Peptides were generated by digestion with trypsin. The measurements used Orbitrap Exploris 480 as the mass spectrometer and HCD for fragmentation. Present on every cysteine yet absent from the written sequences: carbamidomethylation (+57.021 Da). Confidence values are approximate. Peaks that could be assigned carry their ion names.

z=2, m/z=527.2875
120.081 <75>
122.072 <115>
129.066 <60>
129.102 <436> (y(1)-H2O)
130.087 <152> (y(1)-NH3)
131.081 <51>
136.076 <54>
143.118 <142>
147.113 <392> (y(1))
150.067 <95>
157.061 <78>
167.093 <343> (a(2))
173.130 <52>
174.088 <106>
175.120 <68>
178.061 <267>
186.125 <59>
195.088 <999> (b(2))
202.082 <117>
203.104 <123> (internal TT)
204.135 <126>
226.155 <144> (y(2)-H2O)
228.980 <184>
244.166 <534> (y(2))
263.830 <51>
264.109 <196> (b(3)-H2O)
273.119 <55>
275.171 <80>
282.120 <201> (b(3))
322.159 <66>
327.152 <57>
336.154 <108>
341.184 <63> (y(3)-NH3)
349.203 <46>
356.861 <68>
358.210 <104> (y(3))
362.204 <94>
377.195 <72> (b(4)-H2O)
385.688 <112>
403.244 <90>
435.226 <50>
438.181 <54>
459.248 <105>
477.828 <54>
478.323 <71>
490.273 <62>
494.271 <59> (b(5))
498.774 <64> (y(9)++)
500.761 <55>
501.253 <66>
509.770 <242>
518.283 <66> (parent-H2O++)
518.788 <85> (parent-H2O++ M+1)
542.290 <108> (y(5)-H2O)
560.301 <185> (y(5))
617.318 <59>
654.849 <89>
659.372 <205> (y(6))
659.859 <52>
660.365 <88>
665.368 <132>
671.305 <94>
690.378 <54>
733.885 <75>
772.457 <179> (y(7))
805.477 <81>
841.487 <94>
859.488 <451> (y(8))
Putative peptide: GHSIVTTNPK
Match probability: 0.99
Next best: none close
Mods: none | Chemical formula: C45H76N14O15 | Calculated monoisotopic mass: 1052.5615 Da | Precursor mass error: -1.0 ppm | Share of listed intensity explained: 56% | Cleavages seen: 8 of 9 | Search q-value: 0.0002 | Order not shown by the fragments: none